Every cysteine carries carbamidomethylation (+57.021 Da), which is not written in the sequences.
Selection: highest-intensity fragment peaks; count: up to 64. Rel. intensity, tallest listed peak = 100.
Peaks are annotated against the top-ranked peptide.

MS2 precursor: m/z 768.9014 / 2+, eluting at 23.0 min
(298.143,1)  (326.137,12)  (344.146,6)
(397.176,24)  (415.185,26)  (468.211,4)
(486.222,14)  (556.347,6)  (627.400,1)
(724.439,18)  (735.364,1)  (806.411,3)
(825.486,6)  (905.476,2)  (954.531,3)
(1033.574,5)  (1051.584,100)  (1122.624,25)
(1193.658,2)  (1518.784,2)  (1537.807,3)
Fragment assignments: y6 (556.35) | y8 +PA (724.44) | y9 +T (825.49) | y10 +E (954.53) | y11 +P (1051.58) | y12 +A (1122.62) | y13 +A (1193.66) | b3 +[+42.0106]-AET (344.15) | b4 +A (415.19) | b5 +A (486.22) | y11-H2O (1033.57) | b3-H2O (326.14) | b4-H2O (397.18) | b5-H2O (468.21) | APE internal (298.14)
Call: [+42.0106]-AETAAPETPAPAAAVK (confidence 0.90)
Modifications: acetylation on the N-terminus
Intensity explained: 95%
Cleavages seen: 7 of 15
Organism: Phytophthora nicotianae
Precursor neutral mass: 1535.788 Da
Order taken from the database: A1-T3, P9-A10, P11-K16

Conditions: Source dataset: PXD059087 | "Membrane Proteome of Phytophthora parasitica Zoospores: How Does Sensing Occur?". Origin (species): Phytophthora nicotianae. Conditions of this sample: material: zoospore flagella membrane fraction; time: zoospore stage; medium: V8 liquid medium, then 2% water agar for 7 days, zoospores released in water; extract: membrane-enriched (Mem-PER), SDS-PAGE gel band in-gel tryptic digest. The sample was digested using trypsin. The spectra were recorded on timsTOF Pro.